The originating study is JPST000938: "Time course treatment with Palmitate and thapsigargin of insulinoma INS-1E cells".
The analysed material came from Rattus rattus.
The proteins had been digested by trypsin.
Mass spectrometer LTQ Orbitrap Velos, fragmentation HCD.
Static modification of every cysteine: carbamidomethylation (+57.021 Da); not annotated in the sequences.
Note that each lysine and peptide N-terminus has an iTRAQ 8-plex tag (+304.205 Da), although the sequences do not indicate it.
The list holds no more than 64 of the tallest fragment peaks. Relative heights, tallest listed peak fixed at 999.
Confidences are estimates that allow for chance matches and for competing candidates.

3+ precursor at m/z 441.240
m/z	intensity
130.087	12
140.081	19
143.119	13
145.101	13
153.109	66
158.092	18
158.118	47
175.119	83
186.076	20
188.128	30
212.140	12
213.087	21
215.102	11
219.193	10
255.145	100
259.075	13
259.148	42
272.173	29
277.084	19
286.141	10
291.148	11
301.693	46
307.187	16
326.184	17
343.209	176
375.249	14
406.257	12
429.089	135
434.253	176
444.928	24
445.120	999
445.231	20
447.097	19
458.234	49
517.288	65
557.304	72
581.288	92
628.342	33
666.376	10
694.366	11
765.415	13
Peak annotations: 175.12 is y1+ +R | 272.17 is y2+ +P | 343.21 is y3+ +A | 458.23 is y4+ +D | 557.30 is y5+ +V | 628.34 is y6+ +A | 434.25 is b1+ +E | 581.29 is b2+ +M[+15.9949] | 694.37 is b3+ +L | 765.42 is b4+ +A | 158.09 is y1-NH3+ | 255.15 is y2-NH3+ | 326.18 is y3-NH3+ | 517.29 is b2-CH4SO+ | 406.26 is a1+ | 666.38 is a3+ | 286.14 is int. AVD
Best candidate: EM[+15.9949]LAVDAPR (confidence 0.99)
Modified residues: oxidation on M2; Theoretical neutral mass: 1320.7014 Da; Matched intensity: 37%; Cleavages seen: 8 of 8; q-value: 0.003; From protein: Insulin-degrading enzyme (Ide, P35559); Location: 942-950; Order taken from the database: none